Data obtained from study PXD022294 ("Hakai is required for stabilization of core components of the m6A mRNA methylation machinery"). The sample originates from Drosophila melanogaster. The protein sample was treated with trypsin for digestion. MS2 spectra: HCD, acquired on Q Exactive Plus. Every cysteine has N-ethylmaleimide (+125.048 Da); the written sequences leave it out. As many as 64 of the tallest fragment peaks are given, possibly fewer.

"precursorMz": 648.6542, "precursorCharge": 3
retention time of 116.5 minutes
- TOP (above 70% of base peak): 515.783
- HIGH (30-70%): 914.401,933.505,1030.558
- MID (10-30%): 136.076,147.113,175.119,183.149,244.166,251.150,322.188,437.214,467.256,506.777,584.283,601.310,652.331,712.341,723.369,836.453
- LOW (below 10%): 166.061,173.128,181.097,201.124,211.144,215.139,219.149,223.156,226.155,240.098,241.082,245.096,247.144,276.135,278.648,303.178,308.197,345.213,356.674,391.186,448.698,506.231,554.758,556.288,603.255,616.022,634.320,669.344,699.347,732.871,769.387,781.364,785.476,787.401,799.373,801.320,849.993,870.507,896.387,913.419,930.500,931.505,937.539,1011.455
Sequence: LHADFQSN(+0.98)PPIAGSYTPK - 99%
Calculated mass: 1942.9425 Da
Mass error: -0.9 ppm
Share of listed intensity explained: 75%
Backbone bonds with an ion: 14 of 17
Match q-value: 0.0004
Protein match: Staphylococcal nuclease domain-containing protein 1 (Tudor-SN, Q9W0S7)
Protein positions: 734-751
Species: Drosophila melanogaster
Precursor neutral mass: 1942.941 Da
Residues whose order the peaks leave open: L1-H2, G13-Y15
Annotation:
m/z 147.113: y1
m/z 244.166: y2
m/z 345.213: y3
m/z 652.331: y6
m/z 723.369: y7
m/z 836.453: y8
m/z 933.505: y9
m/z 467.256: y9++
m/z 1030.558: y10
m/z 515.783: y10++
m/z 251.150: b2
m/z 322.188: b3
m/z 437.214: b4
m/z 584.283: b5
m/z 712.341: b6
m/z 356.674: b6++
m/z 799.373: b7
m/z 914.401: b8
m/z 1011.455: b9
m/z 506.231: b9++
m/z 554.758: b10++
m/z 226.155: y2-H2O
m/z 634.320: y6-H2O
m/z 506.777: y10-H2O++
m/z 781.364: b7-H2O
m/z 391.186: b7-H2O++
m/z 896.387: b8-H2O
m/z 448.698: b8-H2O++
m/z 223.156: a2
m/z 556.288: a5
m/z 183.149: int. PI-CO
m/z 211.144: int. PI
m/z 276.135: int. FQ
m/z 308.197: int. PPI
m/z 136.076: imm Y